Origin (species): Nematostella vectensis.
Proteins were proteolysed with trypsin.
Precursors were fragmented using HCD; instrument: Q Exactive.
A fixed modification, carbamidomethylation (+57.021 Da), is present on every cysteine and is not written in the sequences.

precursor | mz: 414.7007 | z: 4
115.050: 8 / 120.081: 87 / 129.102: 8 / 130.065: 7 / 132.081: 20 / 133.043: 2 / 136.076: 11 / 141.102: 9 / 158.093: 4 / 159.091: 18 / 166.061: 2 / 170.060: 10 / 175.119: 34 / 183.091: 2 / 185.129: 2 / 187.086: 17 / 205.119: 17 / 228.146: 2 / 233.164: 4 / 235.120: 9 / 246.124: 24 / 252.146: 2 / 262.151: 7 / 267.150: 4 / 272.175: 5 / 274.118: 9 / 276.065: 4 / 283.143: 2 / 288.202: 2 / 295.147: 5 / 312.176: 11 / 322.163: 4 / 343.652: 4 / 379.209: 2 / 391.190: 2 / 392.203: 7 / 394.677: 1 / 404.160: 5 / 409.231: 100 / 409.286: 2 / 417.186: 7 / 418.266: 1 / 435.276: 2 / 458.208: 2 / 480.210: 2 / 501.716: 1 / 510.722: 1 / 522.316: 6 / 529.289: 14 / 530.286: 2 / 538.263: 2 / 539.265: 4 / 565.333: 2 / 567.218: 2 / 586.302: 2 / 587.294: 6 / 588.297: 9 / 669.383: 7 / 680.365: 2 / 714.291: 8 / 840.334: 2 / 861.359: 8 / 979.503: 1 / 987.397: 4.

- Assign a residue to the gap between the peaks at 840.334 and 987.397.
  Taking the difference yields 147.063, in agreement with phenylalanine (F), residue mass 147.068.

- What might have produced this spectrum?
  SWCDKYFFIPHR
How sure: 99%

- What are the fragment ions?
  y3 409.231 | immonium F 120.081 | y1 175.119 | a2 246.124 | immonium W 159.091 | y3^2+ 205.119 | immonium Y 136.076 | y2 312.176 | internal-PH 235.120 | b2 274.118 | y3-NH3 392.203 | y5 669.383 | y4 522.316 | y2-NH3 295.147 | internal-CDK 404.160 | internal-CD 276.065 | y1-NH3 158.093 | b7 987.397 | b6 840.334 | immonium C(cam) 133.043 | internal-KYFF 586.302 | internal-YFF 458.208

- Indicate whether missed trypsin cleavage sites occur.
  No cut occurred after K5, so the count is 1.

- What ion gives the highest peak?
  mz=409.231; ion=y3; description=the last 3 residues (PHR), charge 1+